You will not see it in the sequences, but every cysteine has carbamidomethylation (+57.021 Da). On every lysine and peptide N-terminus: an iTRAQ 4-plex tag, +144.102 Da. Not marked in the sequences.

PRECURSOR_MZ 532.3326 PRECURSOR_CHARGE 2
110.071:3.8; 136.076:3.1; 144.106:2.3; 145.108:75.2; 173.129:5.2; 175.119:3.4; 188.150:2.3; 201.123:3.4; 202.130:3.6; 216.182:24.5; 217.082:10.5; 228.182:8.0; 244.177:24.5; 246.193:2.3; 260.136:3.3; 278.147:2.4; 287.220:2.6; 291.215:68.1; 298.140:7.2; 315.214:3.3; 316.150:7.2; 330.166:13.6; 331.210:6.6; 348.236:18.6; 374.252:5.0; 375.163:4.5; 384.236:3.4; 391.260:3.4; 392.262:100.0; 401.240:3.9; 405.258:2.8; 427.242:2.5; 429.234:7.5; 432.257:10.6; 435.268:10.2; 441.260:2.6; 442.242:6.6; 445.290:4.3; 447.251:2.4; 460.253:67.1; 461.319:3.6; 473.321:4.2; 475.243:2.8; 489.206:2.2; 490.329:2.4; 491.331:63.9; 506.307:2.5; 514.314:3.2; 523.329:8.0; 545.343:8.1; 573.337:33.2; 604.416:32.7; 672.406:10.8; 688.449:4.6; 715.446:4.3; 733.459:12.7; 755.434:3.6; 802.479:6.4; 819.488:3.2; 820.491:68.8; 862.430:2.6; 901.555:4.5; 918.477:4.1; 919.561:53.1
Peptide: VSEIVTK, probability 0.99
Molecular formula: C42[13C]6H86N10[15N]2O14
Monoisotopic mass: 1062.6528 Da
Error: -2.1 ppm
Explained intensity: 77%
From protein: Heat shock 70 kDa protein 4L (Hspa4l, P48722)
Location: 768-774
Observed mass: 1062.651 Da
Stretches of unproven order: none
Ion assignments: 392.26 y2, 145.11 intact tag, 820.49 y6, 291.22 y1, 460.25 b3, 491.33 y3, 573.34 b4, 604.42 y4, 216.18 a1, 244.18 b1, 330.17 int SEI, 733.46 y5, 672.41 b5, 432.26 a3, 217.08 int SE, 545.34 a4, 523.33 parent-H2O++, 429.23 int SEIV, 331.21 b2, 442.24 b3-H2O, 802.48 y6-H2O, 173.13 int VT-CO, 374.25 y2-H2O, 715.45 y5-H2O, 473.32 y3-H2O, 201.12 int VT

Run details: The sample analysed here came from Mus musculus. Cmtm4 knockout mice made by CRISPR-Cas9 show male infertility. Sperm proteins from pooled knockout and wild-type mice were compared by iTRAQ-labelled quantitative proteomics. Experimental condition: material: sperm; itraq mix: Cmtm4 knockout and wild type. Proteins were cut into peptides with trypsin. Spectra from Q Exactive.